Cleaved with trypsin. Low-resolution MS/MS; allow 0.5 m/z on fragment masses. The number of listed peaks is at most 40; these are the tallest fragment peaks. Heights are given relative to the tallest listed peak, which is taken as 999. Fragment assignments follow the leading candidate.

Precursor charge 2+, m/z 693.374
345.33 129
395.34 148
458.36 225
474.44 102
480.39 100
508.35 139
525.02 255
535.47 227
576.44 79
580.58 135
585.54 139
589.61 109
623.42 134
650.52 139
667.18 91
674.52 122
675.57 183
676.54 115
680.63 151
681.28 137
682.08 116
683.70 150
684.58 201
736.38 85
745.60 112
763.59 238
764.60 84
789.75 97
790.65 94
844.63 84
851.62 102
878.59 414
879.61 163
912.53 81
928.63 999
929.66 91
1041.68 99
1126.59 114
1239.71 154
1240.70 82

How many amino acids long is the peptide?
It contains 12 residues.

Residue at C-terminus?
Lysine, symbol K.

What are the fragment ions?
* 535.47 = y4+
* 650.52 = y5+
* 763.59 = y6+
* 878.59 = y7+
* 525.02 = y9++
* 589.61 = y10++
* 395.34 = b4+
* 508.35 = b5+
* 623.42 = b6+
* 736.38 = b7+
* 851.62 = b8+
* 1126.59 = b10+
* 1239.71 = b11+
* 745.60 = y6-H2O+
* 480.39 = a5+
* 684.58 = prec-H2O++
* 764.60 = y6+ isotope
* 879.61 = y7+ isotope
* 1240.70 = b11+ isotope

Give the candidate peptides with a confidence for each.
  (-17.03)-QPEGLDLDKFIK 90%

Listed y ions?
y4, y5, y6, y7, y9 and y10.

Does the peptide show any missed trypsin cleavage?
Cleavage did not occur after K9; the total is 1.